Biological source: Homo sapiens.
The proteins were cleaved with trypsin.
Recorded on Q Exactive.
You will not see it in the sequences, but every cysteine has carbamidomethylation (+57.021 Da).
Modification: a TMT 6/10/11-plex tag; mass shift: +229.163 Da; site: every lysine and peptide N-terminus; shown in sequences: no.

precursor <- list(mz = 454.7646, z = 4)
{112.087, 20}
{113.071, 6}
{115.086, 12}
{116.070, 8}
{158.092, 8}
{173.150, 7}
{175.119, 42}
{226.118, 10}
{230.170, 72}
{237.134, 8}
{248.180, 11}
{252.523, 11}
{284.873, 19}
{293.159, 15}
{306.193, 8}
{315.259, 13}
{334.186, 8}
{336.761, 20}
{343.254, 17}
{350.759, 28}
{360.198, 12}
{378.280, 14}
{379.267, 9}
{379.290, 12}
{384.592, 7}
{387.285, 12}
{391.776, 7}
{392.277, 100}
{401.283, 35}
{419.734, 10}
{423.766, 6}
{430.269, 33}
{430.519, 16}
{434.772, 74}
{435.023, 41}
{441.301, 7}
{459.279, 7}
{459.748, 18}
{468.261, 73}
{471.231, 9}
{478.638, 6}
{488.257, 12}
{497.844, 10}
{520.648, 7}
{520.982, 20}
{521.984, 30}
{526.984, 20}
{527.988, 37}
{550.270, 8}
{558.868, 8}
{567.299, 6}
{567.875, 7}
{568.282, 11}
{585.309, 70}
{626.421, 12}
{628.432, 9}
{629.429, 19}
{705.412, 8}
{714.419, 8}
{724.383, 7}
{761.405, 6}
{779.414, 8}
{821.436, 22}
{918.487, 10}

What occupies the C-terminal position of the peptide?
That is arginine (R).

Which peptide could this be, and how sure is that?
LKT[+79.9663]PPRPQGQR
Confidence: confident
Lower-ranked matches: -

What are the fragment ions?
  112.087 imm. R-17
  158.092 y1-17
  175.119 y1
  226.118 int PQ
  230.170 cleaved tag
  293.159 y5^2
  315.259 a1
  343.254 b1
  350.759 b2^2
  360.198 y3
  392.277 b3-98^2
  419.734 y7^2
  430.269 parent-98^4
  430.519 parent-98^4 iso1
  459.748 y8-17^2
  468.261 y8^2
  471.231 y4-17
  488.257 y4
  568.282 y5-17
  585.309 y5
  724.383 y6-17
  821.436 y7-17
  918.487 y8-17